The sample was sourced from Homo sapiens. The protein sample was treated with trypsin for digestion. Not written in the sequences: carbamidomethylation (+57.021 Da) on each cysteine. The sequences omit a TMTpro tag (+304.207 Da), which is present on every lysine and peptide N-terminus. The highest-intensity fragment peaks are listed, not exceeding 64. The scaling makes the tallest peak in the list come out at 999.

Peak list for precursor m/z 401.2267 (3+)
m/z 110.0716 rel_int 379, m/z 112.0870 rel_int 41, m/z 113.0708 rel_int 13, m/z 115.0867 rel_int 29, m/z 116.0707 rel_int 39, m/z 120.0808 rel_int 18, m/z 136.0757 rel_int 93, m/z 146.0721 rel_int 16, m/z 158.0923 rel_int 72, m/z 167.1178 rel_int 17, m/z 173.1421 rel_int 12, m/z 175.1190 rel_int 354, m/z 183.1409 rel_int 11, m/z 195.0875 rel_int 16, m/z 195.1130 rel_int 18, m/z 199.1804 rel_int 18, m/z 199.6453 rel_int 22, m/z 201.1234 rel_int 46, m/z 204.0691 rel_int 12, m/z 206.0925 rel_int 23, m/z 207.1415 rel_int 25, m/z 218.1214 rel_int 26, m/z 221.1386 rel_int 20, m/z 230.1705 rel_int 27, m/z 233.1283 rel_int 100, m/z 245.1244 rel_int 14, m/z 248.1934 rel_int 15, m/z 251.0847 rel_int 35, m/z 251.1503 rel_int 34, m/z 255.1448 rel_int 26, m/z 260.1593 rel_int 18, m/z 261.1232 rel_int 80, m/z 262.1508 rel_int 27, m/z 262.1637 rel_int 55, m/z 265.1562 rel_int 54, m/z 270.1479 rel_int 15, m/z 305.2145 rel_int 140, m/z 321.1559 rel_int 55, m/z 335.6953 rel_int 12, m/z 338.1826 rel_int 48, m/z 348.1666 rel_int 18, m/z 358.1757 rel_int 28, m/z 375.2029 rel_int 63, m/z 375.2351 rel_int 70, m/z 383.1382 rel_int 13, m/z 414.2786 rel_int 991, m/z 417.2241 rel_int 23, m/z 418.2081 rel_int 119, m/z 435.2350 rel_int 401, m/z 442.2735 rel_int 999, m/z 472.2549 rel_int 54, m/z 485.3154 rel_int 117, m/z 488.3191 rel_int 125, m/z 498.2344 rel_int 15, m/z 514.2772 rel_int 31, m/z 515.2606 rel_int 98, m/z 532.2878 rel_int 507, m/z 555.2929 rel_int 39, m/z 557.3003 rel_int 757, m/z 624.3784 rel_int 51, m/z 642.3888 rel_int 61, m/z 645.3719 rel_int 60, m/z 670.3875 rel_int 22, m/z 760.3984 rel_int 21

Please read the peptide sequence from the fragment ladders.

Charge 3+ and m/z 401.2267 put the neutral mass of the precursor at 1200.658 Da.

y ions read from the C-terminal end; the starting point is water plus a proton (19.018):
y1 175.1190: +156.1012 = R
y2 338.1826: +163.0636 = Y
y3 435.2350: +97.0524 = P
y4 532.2878: +97.0528 = P
y5 645.3719: +113.0841 = L/I
y6 760.3984: +115.0265 = D
Mass difference, last y ion to MH+: 441.27 = H with the terminal +304.21

b series, read from the N-terminus, beginning at a proton (1.007):
b1 442.2735: +441.2662 = H with the terminal +304.21
b2 557.3003: +115.0268 = D
b3 670.3875: +113.0872 = L/I

matched_peptide = HDLPPYR; calculated_mass = 1200.658 Da. Note that the steps do not separate L from I.

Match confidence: 99%
Assignments:
ion	m/z
y1	175.1190
y2	338.1826
y3	435.2350
y3++	218.1214
y4	532.2878
y5	645.3719
y6	760.3984
b1	442.2735
b2	557.3003
b3	670.3875
b3++	335.6953
b6++	514.2772
y1-NH3	158.0923
y2-NH3	321.1559
y3-H2O	417.2241
y3-NH3	418.2081
y4-NH3	515.2606
b2-H2O++	270.1479
a1	414.2786
a3	642.3888
int(PP-CO)	167.1178
int(PP)	195.1130
int(PY-CO)	233.1283
int(PY)	261.1232
int(PPY)	358.1757
imm(H)	110.0716
imm(R-NH3)	112.0870
imm(Y)	136.0757
tag ion	305.2145